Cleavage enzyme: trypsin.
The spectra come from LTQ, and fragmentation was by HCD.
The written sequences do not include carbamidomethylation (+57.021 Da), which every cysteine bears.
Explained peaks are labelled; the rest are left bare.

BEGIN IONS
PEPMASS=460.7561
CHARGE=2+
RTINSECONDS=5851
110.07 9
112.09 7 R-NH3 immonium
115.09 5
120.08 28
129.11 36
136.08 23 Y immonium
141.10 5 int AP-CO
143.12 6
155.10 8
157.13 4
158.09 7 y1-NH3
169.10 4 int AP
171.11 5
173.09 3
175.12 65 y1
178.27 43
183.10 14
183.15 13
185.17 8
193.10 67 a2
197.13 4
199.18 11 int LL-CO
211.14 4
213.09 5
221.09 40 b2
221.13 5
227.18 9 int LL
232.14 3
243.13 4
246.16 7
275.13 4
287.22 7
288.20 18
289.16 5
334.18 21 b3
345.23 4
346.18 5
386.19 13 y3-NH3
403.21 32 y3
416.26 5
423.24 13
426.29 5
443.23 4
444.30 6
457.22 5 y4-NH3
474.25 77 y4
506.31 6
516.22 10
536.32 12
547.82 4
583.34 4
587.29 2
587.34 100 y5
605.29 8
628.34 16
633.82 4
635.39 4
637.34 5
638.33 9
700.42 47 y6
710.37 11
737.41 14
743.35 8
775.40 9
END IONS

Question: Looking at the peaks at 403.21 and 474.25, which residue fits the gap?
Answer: The gap amounts to 71.04; the matching residue is alanine (A) at residue mass 71.04.

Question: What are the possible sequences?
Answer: GYLLAPMR - firm